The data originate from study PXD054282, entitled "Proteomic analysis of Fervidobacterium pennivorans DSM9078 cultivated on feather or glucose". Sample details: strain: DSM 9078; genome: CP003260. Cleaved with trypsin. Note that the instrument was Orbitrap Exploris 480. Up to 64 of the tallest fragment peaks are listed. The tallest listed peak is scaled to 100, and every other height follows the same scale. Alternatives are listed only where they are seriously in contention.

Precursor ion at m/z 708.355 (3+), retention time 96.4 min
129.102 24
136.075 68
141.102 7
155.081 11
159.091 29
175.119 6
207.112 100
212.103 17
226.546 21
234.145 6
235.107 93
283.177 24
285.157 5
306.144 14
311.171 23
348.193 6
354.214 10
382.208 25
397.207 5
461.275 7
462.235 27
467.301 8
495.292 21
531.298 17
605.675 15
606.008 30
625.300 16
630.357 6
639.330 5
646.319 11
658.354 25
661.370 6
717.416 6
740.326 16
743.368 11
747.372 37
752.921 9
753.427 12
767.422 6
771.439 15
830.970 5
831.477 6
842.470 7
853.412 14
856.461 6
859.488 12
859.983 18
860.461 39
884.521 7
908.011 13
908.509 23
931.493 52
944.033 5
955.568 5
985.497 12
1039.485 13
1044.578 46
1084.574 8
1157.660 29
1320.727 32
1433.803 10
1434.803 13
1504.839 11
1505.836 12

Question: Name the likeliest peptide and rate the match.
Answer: SMKPGEILEVWIDYPMSK, 99%

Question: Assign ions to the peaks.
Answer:
- 136.08: imm. Y
- 159.09: imm. W
- 462.24: y4
- 129.10: y1-H2O
- 740.33: y6
- 625.30: y5
- 853.41: y7
- 1039.49: y8
- 985.50: b9
- 743.37: b7
- 1084.57: b10
- 234.15: y2
- 856.46: b8

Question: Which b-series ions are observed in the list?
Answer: b7, b8, b9 and b10.

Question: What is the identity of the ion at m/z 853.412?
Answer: m/z 853.412 represents y7, namely the last 7 residues (IDYPMSK), charge 1+.